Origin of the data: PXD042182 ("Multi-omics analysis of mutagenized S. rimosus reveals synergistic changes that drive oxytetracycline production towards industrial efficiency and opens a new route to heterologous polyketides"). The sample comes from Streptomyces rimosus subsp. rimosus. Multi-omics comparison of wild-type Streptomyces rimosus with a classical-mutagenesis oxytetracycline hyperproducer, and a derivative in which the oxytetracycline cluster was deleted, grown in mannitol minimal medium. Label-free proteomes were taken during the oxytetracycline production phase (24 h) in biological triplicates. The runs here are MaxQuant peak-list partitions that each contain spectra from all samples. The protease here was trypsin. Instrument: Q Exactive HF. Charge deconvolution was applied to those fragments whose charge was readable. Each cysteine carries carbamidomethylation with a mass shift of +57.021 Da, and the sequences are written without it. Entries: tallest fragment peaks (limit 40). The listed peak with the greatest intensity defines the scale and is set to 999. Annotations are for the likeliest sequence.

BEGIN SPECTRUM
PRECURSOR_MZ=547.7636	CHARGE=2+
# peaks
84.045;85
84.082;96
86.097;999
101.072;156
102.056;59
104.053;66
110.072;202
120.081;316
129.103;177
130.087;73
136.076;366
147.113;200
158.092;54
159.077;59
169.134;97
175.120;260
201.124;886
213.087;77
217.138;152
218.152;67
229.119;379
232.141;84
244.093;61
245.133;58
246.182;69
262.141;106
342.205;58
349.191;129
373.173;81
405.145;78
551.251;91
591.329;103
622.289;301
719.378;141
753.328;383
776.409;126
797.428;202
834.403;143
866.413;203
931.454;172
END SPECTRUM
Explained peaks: y1 +K at 147.113 | y2 +A at 218.152 | y3 +M at 349.191 | y5 +SD at 551.251 | y6 +A at 622.289 | y7 +M at 753.328 | y8 +I at 866.413 | b2 +DI at 229.119 | b3 +I at 342.205 | y1-H2O at 129.103 | y1-NH3 at 130.087 | a2 at 201.124 | internal AS at 159.077 | internal IM-CO at 217.138 | internal IM at 245.133 | internal MASD at 405.145 | Imm-K-NH3 at 84.082 | Imm-L/I at 86.097 | Imm-M at 104.053
Assignment: DIIMASDMAK (confidence 0.99)
PTMs: none
Cleavages seen: 7 of 9
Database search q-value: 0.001
Source protein: Adenosylhomocysteinase (ahcY, A0ABY3Z5Q4)
Residues: 332-341
Organism: Streptomyces rimosus
Neutral mass: 1093.513 Da
Order not fixed by the main ion series: D1-I2, S6-D7